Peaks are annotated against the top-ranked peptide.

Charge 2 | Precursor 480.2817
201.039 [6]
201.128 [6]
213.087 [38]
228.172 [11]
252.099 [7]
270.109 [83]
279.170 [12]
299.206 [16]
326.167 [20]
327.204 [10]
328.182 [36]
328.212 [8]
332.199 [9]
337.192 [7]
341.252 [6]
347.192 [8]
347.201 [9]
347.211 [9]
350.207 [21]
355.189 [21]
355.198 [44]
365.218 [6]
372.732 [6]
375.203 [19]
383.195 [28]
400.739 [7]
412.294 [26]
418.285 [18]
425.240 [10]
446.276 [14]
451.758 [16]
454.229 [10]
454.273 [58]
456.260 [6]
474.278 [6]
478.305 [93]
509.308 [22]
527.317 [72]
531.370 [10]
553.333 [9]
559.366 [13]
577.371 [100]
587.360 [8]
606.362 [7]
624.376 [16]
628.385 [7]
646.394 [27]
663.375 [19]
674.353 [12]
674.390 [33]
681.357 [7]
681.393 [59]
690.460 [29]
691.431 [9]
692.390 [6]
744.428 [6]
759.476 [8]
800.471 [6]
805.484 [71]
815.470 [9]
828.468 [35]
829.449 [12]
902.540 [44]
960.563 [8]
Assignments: 279.170 = y2 | 350.207 = y3 | 478.305 = y4 | 577.371 = y5 | 690.460 = y6 | 805.484 = y7 | 902.540 = y8 | 270.109 = b3 | 383.195 = b4 | 681.393 = b7 | 828.468 = b8 | 252.099 = b3-H2O | 663.375 = b7-H2O | 332.199 = b7-H2O++ | 355.198 = a4 | 800.471 = a8 | 213.087 = internal PD | 228.172 = internal VK | 299.206 = internal VKA | 347.211 = internal KAF | 412.294 = internal IVKA | 425.240 = internal PDIV | 446.276 = internal VKAF | 553.333 = internal PDIVK | 624.376 = internal PDIVKA
Hits:
1) GPDIVKAFL (prob. 99%)
Elemental formula: C46H74N10O12
Calculated monoisotopic mass: 958.5488 Da
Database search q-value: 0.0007
Neutral mass: 958.549 Da

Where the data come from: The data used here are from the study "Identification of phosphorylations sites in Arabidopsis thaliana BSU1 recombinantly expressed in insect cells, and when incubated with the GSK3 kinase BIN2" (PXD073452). Derived from Arabidopsis thaliana. The digestion used chymotrypsin.